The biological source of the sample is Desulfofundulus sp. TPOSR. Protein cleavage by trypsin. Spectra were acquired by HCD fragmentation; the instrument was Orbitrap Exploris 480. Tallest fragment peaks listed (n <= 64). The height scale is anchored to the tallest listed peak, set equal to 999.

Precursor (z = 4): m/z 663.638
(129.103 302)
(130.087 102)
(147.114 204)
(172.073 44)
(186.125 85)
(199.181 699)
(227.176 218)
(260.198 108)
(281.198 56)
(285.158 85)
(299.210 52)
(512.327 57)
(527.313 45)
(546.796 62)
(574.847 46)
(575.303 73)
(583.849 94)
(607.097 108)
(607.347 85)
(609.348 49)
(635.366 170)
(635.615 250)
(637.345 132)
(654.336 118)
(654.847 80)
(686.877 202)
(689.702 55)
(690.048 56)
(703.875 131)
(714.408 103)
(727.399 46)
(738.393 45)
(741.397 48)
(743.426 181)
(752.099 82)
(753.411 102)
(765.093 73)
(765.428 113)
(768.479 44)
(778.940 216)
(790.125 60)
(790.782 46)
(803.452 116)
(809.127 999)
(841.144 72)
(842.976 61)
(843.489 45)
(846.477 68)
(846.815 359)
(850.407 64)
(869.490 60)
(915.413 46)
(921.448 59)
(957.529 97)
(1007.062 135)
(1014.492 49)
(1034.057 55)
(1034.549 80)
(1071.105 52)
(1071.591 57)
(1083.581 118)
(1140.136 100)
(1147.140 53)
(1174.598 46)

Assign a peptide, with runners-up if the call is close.
ILGNLKVNDKALVVTADREENVIK (near certain)

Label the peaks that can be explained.
147.114  y1
260.198  y2
1174.598  y10
637.345  y11++
686.877  y12++
743.426  y13++
778.940  y14++
842.976  y15++
957.529  y17++
1007.062  y18++
1071.105  y19++
714.408  y19+++
752.099  y20+++
790.125  y21+++
809.127  y22+++
607.097  y22++++
846.815  y23+++
635.366  y23++++
227.176  b2
583.849  b11++
1147.140  b21++
765.093  b21+++
129.103  y1-H2O
130.087  y1-NH3
869.490  y7-H2O
574.847  b11-H2O++
199.181  a2
172.073  internal-GN
285.158  internal-LGN
607.347  y22++++ M+1
635.615  y23++++ M+1
765.428  b21+++ M+1